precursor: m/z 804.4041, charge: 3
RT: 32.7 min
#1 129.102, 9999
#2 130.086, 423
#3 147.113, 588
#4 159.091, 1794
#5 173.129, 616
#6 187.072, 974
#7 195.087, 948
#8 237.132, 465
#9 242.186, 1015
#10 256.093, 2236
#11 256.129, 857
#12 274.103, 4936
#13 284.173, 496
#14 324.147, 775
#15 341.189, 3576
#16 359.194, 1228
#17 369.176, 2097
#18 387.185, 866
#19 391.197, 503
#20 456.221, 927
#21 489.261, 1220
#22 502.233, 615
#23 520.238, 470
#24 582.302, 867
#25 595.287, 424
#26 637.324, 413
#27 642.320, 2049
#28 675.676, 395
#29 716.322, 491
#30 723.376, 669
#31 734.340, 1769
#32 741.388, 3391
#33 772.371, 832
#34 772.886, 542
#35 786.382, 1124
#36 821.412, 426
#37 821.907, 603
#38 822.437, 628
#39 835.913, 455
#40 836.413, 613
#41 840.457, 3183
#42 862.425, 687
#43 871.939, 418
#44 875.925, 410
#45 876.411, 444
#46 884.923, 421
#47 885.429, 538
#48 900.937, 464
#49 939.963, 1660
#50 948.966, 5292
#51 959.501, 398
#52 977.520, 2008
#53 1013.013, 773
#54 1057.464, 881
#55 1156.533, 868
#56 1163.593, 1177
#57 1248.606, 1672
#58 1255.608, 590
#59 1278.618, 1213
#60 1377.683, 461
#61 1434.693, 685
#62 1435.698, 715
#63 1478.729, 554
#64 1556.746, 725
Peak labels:
147.11: y1
284.17: y2
341.19: y3
456.22: y4
642.32: y6
741.39: y7
840.46: y8
977.52: y9
489.26: y9^2
1163.59: y10
582.30: y10^2
1278.62: y11
1377.68: y12
1478.73: y13
821.41: y14^2
871.94: y15^2
948.97: y17^2
1013.01: y18^2
187.07: b2
274.10: b3
387.19: b4
1248.61: b12
1434.69: b13
786.38: b14^2
835.91: b15^2
129.10: y1-H2O
130.09: y1-NH3
723.38: y7-H2O
822.44: y8-H2O
959.50: y9-H2O
939.96: y17-H2O^2
256.09: b3-H2O
369.18: b4-H2O
359.19: a4
195.09: int GH
242.19: int LK
256.13: int PGT
324.15: int WH
502.23: int TVDW
520.24: int PGTYT
159.09: W immonium
821.91: y14^2+i
836.41: b15^2+i
1435.70: b13+i
Potential peptides:
1. ADSLKPGTYTVDWHVVSVDGHK | almost certain
Mods: none; Monoisotopic mass: 2410.1917 Da; Precursor error: -0.5 ppm; Matched intensity: 84%; Cleavages seen: 18 of 21; Protein match: Protein YobA (yobA, P0AA57); Residues: 93-114; Taxon: Escherichia coli; Termini: one end was not made by the enzyme

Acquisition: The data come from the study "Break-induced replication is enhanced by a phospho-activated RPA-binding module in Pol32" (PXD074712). Organisms in this study: Escherichia coli and Saccharomyces cerevisiae. Sample conditions: material: recombinant Trx-Pol32 RBM (aa 248-264) fusion protein expressed in E. coli; treatment: in vitro kinase reaction with TAP-tagged Cdc5. The proteins were cleaved with trypsin. For these measurements the instrument was Orbitrap Exploris 480 and fragmentation was done by HCD.